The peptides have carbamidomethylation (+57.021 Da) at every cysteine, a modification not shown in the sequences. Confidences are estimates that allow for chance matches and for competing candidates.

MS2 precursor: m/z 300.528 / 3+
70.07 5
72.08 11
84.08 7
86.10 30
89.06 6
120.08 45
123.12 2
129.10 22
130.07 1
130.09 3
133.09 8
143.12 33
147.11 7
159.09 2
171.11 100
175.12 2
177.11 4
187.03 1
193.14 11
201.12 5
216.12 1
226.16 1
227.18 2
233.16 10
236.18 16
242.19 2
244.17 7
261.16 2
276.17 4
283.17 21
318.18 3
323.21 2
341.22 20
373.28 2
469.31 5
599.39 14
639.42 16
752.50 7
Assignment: FLGLKPPK, very high
Modified residues: none
Chemical formula: C45H74N10O9
Calculated monoisotopic mass: 898.5640 Da
Bonds covered: 7 of 7
Ion assignments:
70.07 5 imm(P)
72.08 11 ?
84.08 7 imm(K-NH3)
86.10 30 imm(L/I)
89.06 6 ?
120.08 45 imm(F)
123.12 2 ?
129.10 22 y(1)-H2O
130.07 1 ?
130.09 3 y(1)-NH3
133.09 8 ?
143.12 33 ?
147.11 7 y(1)
159.09 2 ?
171.11 100 y(3)^2
175.12 2 ?
177.11 4 ?
187.03 1 ?
193.14 11 ?
201.12 5 ?
216.12 1 ?
226.16 1 y(2)-H2O
227.18 2 ?
233.16 10 a(2)
236.18 16 ?
242.19 2 internal LK
244.17 7 y(2)
261.16 2 b(2)
276.17 4 ?
283.17 21 ?
318.18 3 b(3)
323.21 2 y(3)-H2O
341.22 20 y(3)
373.28 2 ?
469.31 5 y(4)
599.39 14 ?
639.42 16 y(6)
752.50 7 y(7)

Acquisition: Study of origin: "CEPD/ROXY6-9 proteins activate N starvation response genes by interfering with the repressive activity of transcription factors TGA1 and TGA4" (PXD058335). The sample was obtained from Arabidopsis thaliana. Recorded for this sample: strain: Col-0; material: root; treatment: biotin 150 µM, 1 h; extract: streptavidin pull-down of biotinylated proteins. Digested with trypsin. The data come from Q Exactive HF. Fragments with a clear isotope pattern were recalculated as singly charged ions.